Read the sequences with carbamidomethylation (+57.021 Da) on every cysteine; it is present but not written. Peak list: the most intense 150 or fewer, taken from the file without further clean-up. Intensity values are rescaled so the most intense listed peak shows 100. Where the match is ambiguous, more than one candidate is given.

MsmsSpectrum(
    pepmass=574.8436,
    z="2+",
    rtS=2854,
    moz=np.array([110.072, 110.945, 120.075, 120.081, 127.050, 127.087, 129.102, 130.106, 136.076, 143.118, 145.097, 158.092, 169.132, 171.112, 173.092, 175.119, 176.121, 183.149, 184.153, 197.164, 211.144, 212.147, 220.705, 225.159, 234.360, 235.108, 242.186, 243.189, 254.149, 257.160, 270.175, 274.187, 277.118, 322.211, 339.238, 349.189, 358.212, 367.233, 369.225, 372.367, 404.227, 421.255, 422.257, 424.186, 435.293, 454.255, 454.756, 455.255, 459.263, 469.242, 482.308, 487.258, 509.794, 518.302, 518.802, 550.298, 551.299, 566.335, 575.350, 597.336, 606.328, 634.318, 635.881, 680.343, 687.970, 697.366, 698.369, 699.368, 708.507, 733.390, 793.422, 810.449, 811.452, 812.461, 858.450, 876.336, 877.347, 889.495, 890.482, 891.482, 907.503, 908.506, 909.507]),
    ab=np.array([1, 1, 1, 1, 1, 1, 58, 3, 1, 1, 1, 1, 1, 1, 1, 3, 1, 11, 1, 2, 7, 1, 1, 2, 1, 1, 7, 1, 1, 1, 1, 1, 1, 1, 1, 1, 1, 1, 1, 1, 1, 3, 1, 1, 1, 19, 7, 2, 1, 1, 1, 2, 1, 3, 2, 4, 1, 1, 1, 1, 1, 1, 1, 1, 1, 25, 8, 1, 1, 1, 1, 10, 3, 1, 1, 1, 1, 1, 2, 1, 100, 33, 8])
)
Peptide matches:
#1 LKPLFEFVR (secure, 99%)
Modifications: none; Calculated mass: 1147.6754 Da; Bonds covered: 8 of 8; Protein's organism: Homo sapiens; Precursor neutral mass: 1147.673 Da
Explained peaks:
120.081 → F immonium
158.092 → y1-NH3
175.119 → y1
176.121 → y1 isotope
183.149 → int. PL-CO
184.153 → int. PL-CO isotope
211.144 → int. PL
212.147 → int. PL isotope
225.159 → b2-NH3
242.186 → b2
243.189 → b2 isotope
257.160 → y2-NH3
274.187 → y2
277.118 → int. FE
322.211 → b3-NH3
339.238 → b3
349.189 → y5 2+
358.212 → int. PLF
404.227 → y3-NH3
421.255 → y3
422.257 → y3 isotope
424.186 → int. FEF
435.293 → b4-NH3
454.255 → y7 2+
454.756 → y7 2+ isotope
455.255 → y7 2+ 2nd isotope
487.258 → int. PLFE
509.794 → y8-NH3 2+
518.302 → y8 2+
518.802 → y8 2+ isotope
550.298 → y4
551.299 → y4 isotope
566.335 → precursor-NH3 2+
634.318 → int. PLFEF
680.343 → y5-NH3
697.366 → y5
698.369 → y5 isotope
699.368 → y5 2nd isotope
733.390 → int. PLFEFV
793.422 → y6-NH3
810.449 → y6
811.452 → y6 isotope
812.461 → y6 2nd isotope
889.495 → y7-H2O
890.482 → y7-NH3
891.482 → y7-NH3 isotope
907.503 → y7
908.506 → y7 isotope
909.507 → y7 2nd isotope

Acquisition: The sample was taken from Homo sapiens. MS2 fragmentation method: HCD.